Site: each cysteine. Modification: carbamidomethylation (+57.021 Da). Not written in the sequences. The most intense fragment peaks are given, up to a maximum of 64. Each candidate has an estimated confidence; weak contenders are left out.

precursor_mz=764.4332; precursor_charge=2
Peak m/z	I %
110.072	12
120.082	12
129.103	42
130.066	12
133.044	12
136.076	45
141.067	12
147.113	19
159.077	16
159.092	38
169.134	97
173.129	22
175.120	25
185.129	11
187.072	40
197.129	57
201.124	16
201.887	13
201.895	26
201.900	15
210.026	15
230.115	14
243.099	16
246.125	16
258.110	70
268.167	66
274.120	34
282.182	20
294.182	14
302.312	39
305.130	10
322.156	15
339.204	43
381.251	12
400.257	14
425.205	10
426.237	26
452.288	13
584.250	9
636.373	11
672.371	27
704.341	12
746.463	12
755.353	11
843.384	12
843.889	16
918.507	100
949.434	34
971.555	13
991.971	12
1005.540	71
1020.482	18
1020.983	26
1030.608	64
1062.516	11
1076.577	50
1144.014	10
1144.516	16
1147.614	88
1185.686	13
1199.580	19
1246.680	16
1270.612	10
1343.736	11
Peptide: LAPVAASPGQTLQFK (very high)
PTMs: none | Explained intensity: 40% | Protein: NHL repeat-containing protein 2 (NHLRC2, A4IF69) | Protein positions: 603-617 | Measured neutral mass: 1526.852 Da | Order not shown by the fragments: L1-A2, P8-Q10, T11-Q13
Fragment annotation: y8 (918.507) | y11 (1147.614) | y9 (1005.540) | int. APV (268.167) | y10 (1076.577) | int. APVA (339.204) | y1-H2O (129.103) | y13(2+) (672.371) | int. PVAAS (426.237) | b3 (282.182) | y1 (147.113) | y12 (1246.680) | y2 (294.182) | int. AAS (230.115) | b5 (452.288) | b4 (381.251) | immonium F (120.082) | b2 (185.129) | y5 (636.373) | y13 (1343.736)

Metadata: The sample originates from Bos taurus. The study tests whether a physiologically relevant residual level of MEHP (20 nM) during in vitro maturation of bovine oocytes alters the oocytes and the blastocysts derived from them. The oocytes were matured with or without MEHP for 22 h, and a feasibility proteomic comparison was made on pools of 200 mature oocytes per group (control and MEHP). The sample: material: in vitro matured oocytes (pool of 200). Proteins were proteolysed with trypsin. Tandem mass spectra were obtained on Q Exactive.